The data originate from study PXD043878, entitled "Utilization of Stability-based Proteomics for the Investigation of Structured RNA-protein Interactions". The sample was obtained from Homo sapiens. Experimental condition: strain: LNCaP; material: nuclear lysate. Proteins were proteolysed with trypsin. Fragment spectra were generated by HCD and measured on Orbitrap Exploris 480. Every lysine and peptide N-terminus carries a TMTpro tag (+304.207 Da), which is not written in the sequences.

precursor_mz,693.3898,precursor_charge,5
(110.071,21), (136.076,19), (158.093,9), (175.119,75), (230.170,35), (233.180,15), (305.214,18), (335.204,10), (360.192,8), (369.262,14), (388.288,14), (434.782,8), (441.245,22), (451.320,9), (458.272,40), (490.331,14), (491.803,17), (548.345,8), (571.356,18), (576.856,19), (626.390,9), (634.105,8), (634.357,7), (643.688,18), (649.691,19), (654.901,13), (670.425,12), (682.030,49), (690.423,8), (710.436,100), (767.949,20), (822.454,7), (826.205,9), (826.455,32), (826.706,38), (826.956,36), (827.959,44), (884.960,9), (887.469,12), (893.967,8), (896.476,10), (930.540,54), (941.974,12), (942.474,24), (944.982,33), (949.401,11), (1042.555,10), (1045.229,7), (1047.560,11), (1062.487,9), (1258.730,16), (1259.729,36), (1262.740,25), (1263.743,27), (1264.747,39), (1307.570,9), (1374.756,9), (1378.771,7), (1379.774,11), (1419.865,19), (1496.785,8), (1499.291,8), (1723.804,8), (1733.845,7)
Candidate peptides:
1. KMNLGVGAYRDDN[Deamidated]GKPYVLPSVR, 0.98
Mods: deamidation on N13 | Formula: C136[13C]21H255N35[15N]6O43S | Calculated mass: 3461.9275 Da | Error: -4.3 ppm | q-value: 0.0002 | From protein: Aspartate aminotransferase, mitochondrial (GOT2, P00505) | Stretches of unproven order: Y9-D12, G14-K15, P16-Y17, P20-V22
Assignments:
175.119  y1
458.272  y4
571.356  y5
670.425  y6
930.540  y8
1419.865  y10
710.436  y10^2+
767.949  y11^2+
1042.555  y15^2+
369.262  b1^2+
434.782  b2^2+
491.803  b3^2+
548.345  b4^2+
576.856  b5^2+
626.390  b6^2+
654.901  b7^2+
690.423  b8^2+
643.688  b12^3+
682.030  b13^3+
158.093  y1-NH3
441.245  y4-NH3
360.192  internal PYV
490.331  internal GK
136.076  imm(Y)
305.214  tag ion